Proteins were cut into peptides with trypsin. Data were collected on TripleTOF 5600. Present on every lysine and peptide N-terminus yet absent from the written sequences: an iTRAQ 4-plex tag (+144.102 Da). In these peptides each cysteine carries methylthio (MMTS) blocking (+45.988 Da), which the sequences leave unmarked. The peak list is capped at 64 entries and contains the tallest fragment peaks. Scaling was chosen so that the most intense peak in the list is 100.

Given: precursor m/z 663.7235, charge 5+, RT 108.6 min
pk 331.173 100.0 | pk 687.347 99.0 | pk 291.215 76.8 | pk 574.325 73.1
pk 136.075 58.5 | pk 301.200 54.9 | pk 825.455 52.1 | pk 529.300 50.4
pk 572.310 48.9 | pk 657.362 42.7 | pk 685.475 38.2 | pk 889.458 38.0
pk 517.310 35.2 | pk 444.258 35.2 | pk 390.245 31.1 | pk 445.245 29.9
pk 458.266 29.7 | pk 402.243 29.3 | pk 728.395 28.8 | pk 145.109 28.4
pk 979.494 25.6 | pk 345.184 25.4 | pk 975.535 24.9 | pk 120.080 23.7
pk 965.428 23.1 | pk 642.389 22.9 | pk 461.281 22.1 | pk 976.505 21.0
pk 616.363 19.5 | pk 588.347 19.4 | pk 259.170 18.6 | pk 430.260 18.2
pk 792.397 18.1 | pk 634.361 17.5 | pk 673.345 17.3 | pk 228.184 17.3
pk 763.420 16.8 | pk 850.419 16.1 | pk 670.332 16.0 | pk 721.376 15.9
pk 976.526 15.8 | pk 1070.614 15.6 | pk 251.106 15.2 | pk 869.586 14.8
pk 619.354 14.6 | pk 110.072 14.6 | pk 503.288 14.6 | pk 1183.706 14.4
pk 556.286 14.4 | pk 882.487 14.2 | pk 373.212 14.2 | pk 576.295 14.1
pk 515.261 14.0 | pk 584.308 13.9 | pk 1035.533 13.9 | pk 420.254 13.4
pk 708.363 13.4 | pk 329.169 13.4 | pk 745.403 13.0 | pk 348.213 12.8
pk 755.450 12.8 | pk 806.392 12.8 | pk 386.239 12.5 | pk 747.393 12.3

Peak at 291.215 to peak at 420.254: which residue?
gap=129.039; residue=glutamate (E); residue mass=129.043

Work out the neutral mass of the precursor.
M = (m/z − 1.00728) × 5 = 3313.581 Da.

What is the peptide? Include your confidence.
ADIQDYDSTPKYETFSYLPAM[+15.9949]GPEK - 0.99

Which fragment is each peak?
- immonium F, 120.080
- immonium Y, 136.075
- intact tag, 145.109
- y1, 291.215
- b2, 331.173
- y2-18, 402.243
- y2, 420.254
- b3, 444.258
- internal-YLPA, 445.245
- y3, 517.310
- b4, 572.310
- y4, 574.325
- b5, 687.347
- y5, 721.376
- y6, 792.397
- y13-18^2, 806.392
- y7-64, 825.455
- b6, 850.419
- y7, 889.458
- b7, 965.428

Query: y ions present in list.
y1, y2, y3, y4, y5, y6 and y7.